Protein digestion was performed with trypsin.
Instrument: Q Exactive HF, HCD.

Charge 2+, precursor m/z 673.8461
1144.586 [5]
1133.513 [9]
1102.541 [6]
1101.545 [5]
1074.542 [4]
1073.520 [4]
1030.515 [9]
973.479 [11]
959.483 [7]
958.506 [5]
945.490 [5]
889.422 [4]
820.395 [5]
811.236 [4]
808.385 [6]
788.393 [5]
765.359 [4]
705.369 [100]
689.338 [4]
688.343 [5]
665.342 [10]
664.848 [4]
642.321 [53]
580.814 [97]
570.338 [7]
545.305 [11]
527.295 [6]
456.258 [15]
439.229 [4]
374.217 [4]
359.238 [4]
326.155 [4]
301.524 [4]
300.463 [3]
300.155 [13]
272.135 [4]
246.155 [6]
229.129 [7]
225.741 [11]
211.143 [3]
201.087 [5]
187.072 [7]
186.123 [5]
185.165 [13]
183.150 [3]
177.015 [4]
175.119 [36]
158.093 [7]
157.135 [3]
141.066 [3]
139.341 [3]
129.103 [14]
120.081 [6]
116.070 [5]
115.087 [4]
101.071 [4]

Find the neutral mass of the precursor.
Take the m/z, subtract 1.00728, multiply what remains by 2, and you get 1345.678 Da.

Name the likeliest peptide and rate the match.
- ADLARDPSFQAR (confidence 99%)

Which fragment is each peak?
- imm Q, 101.07
- imm F, 120.08
- y1-NH3, 158.09
- y1, 175.12
- b2, 187.07
- y2-NH3, 229.13
- y2, 246.16
- internal RD, 272.14
- b3, 300.16
- y3, 374.22
- internal DLAR, 456.26
- b5, 527.30
- y10²⁺, 580.81
- b6, 642.32
- precursor-H2O²⁺, 664.85
- precursor-NH3²⁺, 665.34
- y6-NH3, 688.34
- y6, 705.37
- b8-H2O, 808.39
- y7, 820.40
- y8-NH3, 959.48
- b9, 973.48
- y9-NH3, 1030.52
- b10, 1101.55
- b10+i, 1102.54